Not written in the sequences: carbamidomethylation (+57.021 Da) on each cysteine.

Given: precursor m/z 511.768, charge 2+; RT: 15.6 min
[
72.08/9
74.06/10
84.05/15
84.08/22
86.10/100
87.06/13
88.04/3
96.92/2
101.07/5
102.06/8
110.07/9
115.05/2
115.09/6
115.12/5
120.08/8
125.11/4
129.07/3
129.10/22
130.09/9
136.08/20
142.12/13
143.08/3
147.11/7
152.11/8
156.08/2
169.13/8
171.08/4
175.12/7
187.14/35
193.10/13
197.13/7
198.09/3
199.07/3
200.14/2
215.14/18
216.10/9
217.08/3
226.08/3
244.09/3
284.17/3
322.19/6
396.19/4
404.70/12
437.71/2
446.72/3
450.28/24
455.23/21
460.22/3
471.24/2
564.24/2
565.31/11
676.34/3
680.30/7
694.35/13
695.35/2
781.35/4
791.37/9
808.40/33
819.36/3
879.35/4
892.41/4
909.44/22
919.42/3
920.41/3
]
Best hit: LTNEDFRK
Estimated confidence: 99%
Not ruled out: n/a
Molecular formula: C44H71N13O15
Monoisotopic mass: 1021.5193 Da
Matched intensity: 72%
Bonds covered: 6 of 7
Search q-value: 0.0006
Protein: Protein Red (IK, Q13123)
Species: Homo sapiens
Precursor neutral mass: 1021.521 Da
Ions assigned:
[
72.08/9 = n/a
74.06/10 = imm(T)
84.05/15 = imm(E-H2O)
84.08/22 = imm(K-NH3)
86.10/100 = imm(L/I)
87.06/13 = imm(N)
88.04/3 = imm(D)
96.92/2 = n/a
101.07/5 = n/a
102.06/8 = imm(E)
110.07/9 = n/a
115.05/2 = n/a
115.09/6 = n/a
115.12/5 = n/a
120.08/8 = imm(F)
125.11/4 = n/a
129.07/3 = n/a
129.10/22 = y_1-H2O
130.09/9 = y_1-NH3
136.08/20 = n/a
142.12/13 = n/a
143.08/3 = n/a
147.11/7 = y_1
152.11/8 = n/a
156.08/2 = n/a
169.13/8 = n/a
171.08/4 = n/a
175.12/7 = n/a
187.14/35 = a_2
193.10/13 = n/a
197.13/7 = b_2-H2O
198.09/3 = TN-H2O internal
199.07/3 = n/a
200.14/2 = n/a
215.14/18 = b_2
216.10/9 = TN internal
217.08/3 = n/a
226.08/3 = NE-H2O internal
244.09/3 = NE internal
284.17/3 = n/a
322.19/6 = n/a
396.19/4 = y_6-NH3++
404.70/12 = y_6++
437.71/2 = n/a
446.72/3 = y_7-NH3++
450.28/24 = y_3
455.23/21 = y_7++
460.22/3 = n/a
471.24/2 = n/a
564.24/2 = n/a
565.31/11 = y_4
676.34/3 = y_5-H2O
680.30/7 = n/a
694.35/13 = y_5
695.35/2 = n/a
781.35/4 = n/a
791.37/9 = y_6-NH3
808.40/33 = y_6
819.36/3 = n/a
879.35/4 = n/a
892.41/4 = y_7-NH3
909.44/22 = y_7
919.42/3 = n/a
920.41/3 = n/a
]

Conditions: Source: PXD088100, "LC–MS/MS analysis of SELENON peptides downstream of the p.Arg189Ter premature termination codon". Derived from Homo sapiens. Sample details: strain: HEK293; material: cultured cells; genotype: expressing wild-type SELENON (FLAG-tagged); treatment: sodium selenite; dose: 1 µM; extract: FLAG immunoprecipitation, gel-separated. The digesting enzyme was trypsin. The peptide ions were fragmented by HCD; the mass spectrometer was Q Exactive.